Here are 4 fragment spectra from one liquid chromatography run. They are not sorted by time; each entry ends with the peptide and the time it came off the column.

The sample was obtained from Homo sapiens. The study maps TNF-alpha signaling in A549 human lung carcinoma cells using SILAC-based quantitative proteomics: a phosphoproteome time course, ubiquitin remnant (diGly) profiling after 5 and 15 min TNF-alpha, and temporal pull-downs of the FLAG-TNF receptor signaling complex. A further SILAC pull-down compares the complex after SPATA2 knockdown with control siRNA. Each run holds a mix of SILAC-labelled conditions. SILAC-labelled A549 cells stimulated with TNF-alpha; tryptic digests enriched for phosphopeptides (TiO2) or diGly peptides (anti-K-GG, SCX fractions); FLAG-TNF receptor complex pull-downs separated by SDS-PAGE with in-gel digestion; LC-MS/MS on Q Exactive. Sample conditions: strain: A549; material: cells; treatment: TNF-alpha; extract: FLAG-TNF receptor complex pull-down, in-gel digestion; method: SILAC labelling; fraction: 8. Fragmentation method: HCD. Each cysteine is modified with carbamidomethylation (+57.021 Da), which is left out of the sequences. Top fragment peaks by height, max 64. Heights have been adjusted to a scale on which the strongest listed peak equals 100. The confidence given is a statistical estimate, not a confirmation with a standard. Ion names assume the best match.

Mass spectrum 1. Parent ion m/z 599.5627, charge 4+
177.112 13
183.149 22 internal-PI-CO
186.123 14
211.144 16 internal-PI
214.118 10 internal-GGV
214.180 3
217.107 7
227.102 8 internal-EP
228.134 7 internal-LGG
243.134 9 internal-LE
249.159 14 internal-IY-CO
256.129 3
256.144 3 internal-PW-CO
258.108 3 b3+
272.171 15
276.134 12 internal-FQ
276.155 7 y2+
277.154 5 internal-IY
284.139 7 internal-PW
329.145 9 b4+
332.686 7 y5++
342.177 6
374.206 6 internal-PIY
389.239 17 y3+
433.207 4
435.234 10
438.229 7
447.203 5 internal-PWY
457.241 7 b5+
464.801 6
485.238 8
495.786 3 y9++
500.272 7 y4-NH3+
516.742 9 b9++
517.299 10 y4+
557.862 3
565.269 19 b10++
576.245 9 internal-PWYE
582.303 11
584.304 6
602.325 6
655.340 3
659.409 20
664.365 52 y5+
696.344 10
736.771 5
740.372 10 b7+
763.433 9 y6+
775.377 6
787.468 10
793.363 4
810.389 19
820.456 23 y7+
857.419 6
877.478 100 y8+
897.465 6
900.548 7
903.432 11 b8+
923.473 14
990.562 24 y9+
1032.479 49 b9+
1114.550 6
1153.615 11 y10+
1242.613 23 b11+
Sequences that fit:
1. GAEAKPWYEPIYLGGVFQLEK	0.99
Recorded at 100.4 min

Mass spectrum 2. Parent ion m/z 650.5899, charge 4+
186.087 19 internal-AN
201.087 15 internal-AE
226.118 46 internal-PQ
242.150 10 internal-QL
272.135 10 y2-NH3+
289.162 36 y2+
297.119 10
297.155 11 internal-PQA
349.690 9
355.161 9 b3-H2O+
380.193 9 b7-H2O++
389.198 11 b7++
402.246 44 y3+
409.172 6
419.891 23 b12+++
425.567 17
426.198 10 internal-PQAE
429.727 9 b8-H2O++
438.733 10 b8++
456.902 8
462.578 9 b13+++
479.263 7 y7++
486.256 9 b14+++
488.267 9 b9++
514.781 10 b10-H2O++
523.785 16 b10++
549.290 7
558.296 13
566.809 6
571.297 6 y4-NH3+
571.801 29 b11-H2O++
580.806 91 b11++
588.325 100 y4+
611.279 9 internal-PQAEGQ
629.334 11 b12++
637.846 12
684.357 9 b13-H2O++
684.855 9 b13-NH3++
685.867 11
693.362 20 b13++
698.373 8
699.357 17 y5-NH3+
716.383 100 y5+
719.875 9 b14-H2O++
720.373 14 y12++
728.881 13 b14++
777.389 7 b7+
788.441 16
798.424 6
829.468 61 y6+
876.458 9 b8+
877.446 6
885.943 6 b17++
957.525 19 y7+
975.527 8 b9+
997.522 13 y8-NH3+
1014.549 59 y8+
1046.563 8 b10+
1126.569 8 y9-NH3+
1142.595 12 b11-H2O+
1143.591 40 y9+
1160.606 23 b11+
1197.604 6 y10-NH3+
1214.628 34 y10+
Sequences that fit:
1. [Acetyl]-SDKPVAHVVANPQAEGQLQWLNR	0.99
Recorded at 62.7 min

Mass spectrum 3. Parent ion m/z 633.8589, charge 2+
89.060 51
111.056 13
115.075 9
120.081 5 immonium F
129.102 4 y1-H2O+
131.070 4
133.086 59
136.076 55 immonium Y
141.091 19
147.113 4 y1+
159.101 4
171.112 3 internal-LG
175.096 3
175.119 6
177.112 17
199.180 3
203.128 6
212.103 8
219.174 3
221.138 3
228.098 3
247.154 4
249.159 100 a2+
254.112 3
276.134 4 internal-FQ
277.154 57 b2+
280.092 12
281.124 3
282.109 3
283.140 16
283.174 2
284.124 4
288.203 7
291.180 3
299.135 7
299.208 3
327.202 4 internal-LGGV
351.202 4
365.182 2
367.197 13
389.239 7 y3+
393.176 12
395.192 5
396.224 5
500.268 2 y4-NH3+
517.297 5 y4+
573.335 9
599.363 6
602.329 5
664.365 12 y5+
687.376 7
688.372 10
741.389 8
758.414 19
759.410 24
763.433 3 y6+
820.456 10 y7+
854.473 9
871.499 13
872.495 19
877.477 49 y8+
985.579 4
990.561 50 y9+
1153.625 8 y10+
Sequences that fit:
1. IYLGGVFQLEK	0.99
Recorded at 84.0 min

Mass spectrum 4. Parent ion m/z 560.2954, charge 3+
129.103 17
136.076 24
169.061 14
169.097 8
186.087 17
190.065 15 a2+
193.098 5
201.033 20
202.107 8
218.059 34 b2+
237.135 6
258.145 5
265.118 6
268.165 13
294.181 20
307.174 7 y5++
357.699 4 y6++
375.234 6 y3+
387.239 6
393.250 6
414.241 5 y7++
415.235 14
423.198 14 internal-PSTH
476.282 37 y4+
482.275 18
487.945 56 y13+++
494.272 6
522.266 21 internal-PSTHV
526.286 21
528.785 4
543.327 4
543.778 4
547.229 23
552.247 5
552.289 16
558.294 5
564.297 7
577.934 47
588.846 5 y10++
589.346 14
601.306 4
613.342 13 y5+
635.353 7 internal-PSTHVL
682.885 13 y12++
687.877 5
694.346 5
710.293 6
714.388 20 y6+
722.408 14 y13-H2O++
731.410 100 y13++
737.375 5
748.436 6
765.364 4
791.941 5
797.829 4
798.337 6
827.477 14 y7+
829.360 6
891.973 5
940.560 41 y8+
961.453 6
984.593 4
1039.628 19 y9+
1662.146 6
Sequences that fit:
1. GCPSTHVLLTHTISR	0.99
Recorded at 42.4 min